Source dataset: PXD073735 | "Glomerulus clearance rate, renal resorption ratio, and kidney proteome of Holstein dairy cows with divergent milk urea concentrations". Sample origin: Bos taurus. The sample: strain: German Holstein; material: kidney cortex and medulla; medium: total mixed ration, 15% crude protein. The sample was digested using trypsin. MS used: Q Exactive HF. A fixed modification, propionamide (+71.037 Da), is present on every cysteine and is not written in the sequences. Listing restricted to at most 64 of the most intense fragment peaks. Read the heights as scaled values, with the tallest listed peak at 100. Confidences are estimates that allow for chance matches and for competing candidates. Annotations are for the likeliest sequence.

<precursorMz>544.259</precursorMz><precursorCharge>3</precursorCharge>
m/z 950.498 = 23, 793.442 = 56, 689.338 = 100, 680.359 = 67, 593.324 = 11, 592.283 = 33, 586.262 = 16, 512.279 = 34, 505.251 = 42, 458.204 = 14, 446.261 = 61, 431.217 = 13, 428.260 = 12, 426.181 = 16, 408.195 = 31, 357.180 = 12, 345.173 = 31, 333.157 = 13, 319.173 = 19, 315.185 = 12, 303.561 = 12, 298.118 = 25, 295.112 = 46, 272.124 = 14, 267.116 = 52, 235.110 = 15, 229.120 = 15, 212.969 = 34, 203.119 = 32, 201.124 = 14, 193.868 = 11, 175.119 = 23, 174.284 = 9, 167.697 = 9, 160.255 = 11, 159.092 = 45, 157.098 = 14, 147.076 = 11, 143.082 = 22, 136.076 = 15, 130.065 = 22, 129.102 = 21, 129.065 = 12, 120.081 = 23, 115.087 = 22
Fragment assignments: 115.087 (a2), 143.082 (b2), 159.092 (imm. W), 175.119 (y1), 272.124 (b3), 319.173 (y3), 345.173 (y6++), 357.180 (internal-QLD), 458.204 (b4), 505.251 (y4), 586.262 (b5), 592.283 (y5), 689.338 (y6)
Candidates, best first:
1) AAEWQLDQPSWSGR - 99%
Modified residues: none; Formula: C72H103N21O23; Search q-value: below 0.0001; Taxon: Bos taurus; Measured neutral mass: 1629.755 Da; Residues the ladder does not order: L6-Q8, S12-G13
Likely also present: M[+15.9949]FLSFPTTK/2 at m/z 544.28, with 295.112 (b2), 408.195 (b3), 446.261 (y4), 680.359 (y6), 793.442 (y7)